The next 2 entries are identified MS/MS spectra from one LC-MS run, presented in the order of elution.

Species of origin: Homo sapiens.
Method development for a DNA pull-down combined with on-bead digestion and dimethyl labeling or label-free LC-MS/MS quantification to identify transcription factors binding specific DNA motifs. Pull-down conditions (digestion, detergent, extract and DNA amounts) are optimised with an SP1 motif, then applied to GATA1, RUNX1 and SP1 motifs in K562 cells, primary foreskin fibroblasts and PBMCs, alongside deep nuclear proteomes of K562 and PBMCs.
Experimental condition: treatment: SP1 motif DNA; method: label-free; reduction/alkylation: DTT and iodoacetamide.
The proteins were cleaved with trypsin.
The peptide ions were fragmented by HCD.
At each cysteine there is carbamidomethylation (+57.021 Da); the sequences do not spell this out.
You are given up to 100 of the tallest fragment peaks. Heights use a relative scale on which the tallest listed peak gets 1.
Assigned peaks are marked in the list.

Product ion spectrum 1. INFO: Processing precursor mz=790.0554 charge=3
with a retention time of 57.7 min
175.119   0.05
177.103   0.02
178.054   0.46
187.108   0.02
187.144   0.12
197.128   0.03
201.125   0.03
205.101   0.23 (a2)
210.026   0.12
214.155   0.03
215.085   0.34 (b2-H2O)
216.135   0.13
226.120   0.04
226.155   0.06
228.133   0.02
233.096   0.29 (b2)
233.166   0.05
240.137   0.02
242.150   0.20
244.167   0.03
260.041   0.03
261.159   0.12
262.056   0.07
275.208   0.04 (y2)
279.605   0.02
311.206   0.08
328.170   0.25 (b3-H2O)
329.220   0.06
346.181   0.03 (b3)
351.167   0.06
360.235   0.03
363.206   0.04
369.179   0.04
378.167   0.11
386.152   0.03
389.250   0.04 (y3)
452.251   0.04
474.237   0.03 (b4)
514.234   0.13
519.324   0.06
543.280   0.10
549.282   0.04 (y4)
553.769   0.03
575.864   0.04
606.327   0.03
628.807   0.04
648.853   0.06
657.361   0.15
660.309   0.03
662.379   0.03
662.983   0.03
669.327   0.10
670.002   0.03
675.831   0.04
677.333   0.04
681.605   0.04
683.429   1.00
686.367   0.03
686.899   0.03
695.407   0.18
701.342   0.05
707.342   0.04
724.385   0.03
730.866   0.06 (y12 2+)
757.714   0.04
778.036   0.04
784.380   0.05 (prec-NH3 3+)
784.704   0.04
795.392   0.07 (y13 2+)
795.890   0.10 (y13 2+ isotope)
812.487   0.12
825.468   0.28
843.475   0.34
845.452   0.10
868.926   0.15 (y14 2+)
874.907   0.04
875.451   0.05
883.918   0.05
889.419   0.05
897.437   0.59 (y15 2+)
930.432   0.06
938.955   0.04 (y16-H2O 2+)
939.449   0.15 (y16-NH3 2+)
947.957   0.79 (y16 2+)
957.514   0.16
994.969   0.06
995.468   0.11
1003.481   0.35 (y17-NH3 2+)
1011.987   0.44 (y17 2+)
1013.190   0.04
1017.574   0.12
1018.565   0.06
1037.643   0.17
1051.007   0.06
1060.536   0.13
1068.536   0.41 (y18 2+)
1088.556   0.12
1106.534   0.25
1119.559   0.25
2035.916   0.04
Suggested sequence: MTLQTGFEQGDRENVLCNKK 99%
Chemical formula: C98H162N30O34S2
Bond coverage: 10 of 19
Source protein: Shugoshin 2 (SGO2, Q562F6)
Position in protein: 473-492
Taxon: Homo sapiens

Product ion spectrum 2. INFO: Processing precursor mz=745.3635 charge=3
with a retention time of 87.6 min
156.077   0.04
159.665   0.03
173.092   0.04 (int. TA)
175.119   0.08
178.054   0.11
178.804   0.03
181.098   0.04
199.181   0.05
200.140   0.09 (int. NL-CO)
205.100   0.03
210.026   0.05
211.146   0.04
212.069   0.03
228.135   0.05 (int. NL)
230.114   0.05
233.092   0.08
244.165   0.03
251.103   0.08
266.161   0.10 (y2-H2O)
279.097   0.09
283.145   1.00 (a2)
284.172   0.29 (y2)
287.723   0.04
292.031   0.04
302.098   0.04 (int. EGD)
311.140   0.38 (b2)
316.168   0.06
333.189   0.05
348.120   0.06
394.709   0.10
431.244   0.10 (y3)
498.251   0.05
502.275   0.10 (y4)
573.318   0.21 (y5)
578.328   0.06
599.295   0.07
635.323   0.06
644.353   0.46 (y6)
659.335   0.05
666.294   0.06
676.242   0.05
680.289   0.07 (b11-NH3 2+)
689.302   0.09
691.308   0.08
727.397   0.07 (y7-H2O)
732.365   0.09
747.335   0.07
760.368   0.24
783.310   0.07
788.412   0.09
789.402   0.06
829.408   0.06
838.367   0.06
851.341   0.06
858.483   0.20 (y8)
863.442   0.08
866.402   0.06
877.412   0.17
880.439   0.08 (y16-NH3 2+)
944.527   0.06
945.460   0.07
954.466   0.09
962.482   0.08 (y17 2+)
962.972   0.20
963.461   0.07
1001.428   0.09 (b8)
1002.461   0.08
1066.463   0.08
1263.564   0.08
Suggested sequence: YFFNKEGDFNNLTAAAFHK 90%
Chemical formula: C105H144N26O29
Bond coverage: 8 of 18
Source protein: Periodic tryptophan protein 2 homolog (PWP2, Q15269)
Position in protein: 280-298
Taxon: Homo sapiens